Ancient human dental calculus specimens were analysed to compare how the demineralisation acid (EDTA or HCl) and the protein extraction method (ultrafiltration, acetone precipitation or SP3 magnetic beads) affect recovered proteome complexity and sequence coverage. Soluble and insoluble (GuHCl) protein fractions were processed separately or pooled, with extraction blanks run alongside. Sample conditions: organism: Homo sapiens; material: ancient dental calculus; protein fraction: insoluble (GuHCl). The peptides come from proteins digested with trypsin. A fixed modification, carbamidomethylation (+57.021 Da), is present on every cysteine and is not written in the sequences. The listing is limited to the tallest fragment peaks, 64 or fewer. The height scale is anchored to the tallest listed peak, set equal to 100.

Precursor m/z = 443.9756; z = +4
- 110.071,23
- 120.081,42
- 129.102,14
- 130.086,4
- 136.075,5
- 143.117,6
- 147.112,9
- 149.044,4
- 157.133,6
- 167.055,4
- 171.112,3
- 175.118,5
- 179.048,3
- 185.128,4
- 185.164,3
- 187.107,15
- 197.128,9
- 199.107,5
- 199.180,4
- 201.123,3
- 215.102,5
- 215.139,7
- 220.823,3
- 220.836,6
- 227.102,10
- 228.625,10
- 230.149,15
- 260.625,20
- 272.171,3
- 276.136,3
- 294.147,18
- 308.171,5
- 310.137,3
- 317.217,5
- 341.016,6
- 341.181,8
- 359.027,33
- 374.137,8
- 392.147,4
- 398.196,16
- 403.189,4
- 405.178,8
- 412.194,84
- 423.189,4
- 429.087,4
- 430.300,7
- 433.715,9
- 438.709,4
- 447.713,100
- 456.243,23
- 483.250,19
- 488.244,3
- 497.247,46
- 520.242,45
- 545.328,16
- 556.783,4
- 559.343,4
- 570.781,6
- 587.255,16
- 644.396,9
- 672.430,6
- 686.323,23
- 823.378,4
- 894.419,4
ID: ERWDVHAVFLPEM[Oxidation]K
Match probability: 99%
Other possibilities: none close
Mods: oxidation on M13
Elemental formula: C81H121N21O22S
Error: +1.0 ppm
Matched intensity: 73%
Bond coverage: 10 of 13
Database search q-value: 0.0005
Measured neutral mass: 1771.873 Da
Stretches of unproven order: E1-D4
Peaks accounted for:
* 110.071 = immonium H
* 120.081 = immonium F
* 129.102 = y1-H2O
* 130.086 = y1-NH3
* 143.117 = int(AV-CO)
* 147.112 = y1
* 171.112 = int(AV)
* 187.107 = int(DV-CO)
* 199.107 = int(PE-CO)
* 215.102 = int(DV)
* 227.102 = int(PE)
* 228.625 = y4-CH4SO++
* 230.149 = y2-CH4SO
* 260.625 = y4++
* 276.136 = y2-H2O
* 294.147 = y2
* 308.171 = int(VHA)
* 374.137 = int(PEM[Oxidation])
* 403.189 = b6-H2O++
* 405.178 = y3-H2O
* 412.194 = b6++
* 423.189 = y3
* 438.709 = b7-H2O++
* 447.713 = b7++
* 456.243 = y4-CH4SO
* 488.244 = b8-H2O++
* 497.247 = b8++
* 520.242 = y4
* 570.781 = b9++
* 587.255 = b4
* 686.323 = b5
* 823.378 = b6
* 894.419 = b7